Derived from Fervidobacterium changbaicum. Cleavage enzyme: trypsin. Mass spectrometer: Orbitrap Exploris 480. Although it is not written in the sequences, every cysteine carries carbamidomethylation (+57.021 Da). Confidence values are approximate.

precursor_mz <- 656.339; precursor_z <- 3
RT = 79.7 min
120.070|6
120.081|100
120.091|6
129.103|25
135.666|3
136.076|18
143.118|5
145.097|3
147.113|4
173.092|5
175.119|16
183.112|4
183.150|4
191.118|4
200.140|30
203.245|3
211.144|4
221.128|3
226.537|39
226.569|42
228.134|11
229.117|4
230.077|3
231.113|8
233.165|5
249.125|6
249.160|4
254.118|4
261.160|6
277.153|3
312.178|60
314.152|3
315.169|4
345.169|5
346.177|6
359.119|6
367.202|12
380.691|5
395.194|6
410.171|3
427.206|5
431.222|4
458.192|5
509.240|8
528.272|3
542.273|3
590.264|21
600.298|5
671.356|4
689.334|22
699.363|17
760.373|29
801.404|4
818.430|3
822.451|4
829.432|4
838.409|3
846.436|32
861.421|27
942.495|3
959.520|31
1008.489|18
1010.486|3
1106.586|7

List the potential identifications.
KLNDEVFLFTAVYDHR [near certain]

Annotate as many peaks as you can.
175.119 -> y1; 312.178 -> y2; 427.206 -> y3; 590.264 -> y4; 689.334 -> y5; 345.169 -> y5(2+); 760.373 -> y6; 380.691 -> y6(2+); 861.421 -> y7; 1008.489 -> y8; 600.298 -> b5; 699.363 -> b6; 846.436 -> b7; 959.520 -> b8; 1106.586 -> b9; 942.495 -> b8-17; 145.097 -> internal TA-28; 173.092 -> internal TA; 200.140 -> internal LN-28; 221.128 -> internal FT-28; 228.134 -> internal LN; 229.117 -> internal EV; 230.077 -> internal ND; 231.113 -> internal FT-18; 233.165 -> internal FL-28; 249.125 -> internal FT; 261.160 -> internal FL; 359.119 -> internal NDE; 120.081 -> imm F; 136.076 -> imm Y

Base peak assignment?
At m/z 120.081: imm F, corresponding to the immonium ion of phenylalanine.

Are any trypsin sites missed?
Missed after K1; count 1.

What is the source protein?
S9 family peptidase (CBS1_05300, A0ABX5QRZ7), residues 123 to 138.